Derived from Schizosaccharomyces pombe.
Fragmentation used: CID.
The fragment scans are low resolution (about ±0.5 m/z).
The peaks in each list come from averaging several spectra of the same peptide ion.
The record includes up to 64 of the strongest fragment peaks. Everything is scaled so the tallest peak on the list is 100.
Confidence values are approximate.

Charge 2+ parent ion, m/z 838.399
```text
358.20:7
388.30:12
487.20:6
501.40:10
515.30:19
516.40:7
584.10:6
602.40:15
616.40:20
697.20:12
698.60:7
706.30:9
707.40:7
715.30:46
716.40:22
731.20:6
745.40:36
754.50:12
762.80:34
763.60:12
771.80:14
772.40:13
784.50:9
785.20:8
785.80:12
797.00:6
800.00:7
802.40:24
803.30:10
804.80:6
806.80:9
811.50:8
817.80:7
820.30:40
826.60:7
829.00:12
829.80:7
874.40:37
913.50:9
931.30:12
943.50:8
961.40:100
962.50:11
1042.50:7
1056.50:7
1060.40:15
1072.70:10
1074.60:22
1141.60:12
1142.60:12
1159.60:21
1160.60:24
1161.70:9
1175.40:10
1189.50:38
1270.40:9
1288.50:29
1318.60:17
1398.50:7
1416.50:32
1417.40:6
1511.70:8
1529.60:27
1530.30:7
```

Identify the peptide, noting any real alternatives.
DELEDLSEEDLQLK
Probability: 99%

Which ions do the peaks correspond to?
  358.20 b3
  388.30 y3
  487.20 b4
  501.40 y4
  584.10 b5-H2O
  602.40 b5
  616.40 y5
  697.20 b6-H2O
  715.30 b6
  716.40 b6 isotope
  745.40 y6
  802.40 b7
  803.30 b7 isotope
  874.40 y7
  931.30 b8
  943.50 y8-H2O
  961.40 y8
  962.50 y8 isotope
  1042.50 b9-H2O
  1056.50 y9-H2O
  1060.40 b9
  1074.60 y9
  1175.40 b10
  1189.50 y10
  1270.40 b11-H2O
  1288.50 b11
  1318.60 y11
  1398.50 b12-H2O
  1416.50 b12
  1417.40 b12 isotope
  1511.70 b13-H2O
  1529.60 b13

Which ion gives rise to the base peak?
At m/z 961.40: y8, corresponding to the last 8 residues (SEEDLQLK), charge 1+.

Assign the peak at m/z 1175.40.
mz=1175.40; ion=b10; description=the first 10 residues (DELEDLSEED), charge 1+

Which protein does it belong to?
26S proteasome regulatory subunit rpn1 (rpn1, P87048), residues 41 to 54.

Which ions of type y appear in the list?
y3, y4, y5, y6, y7, y8, y9, y10 and y11.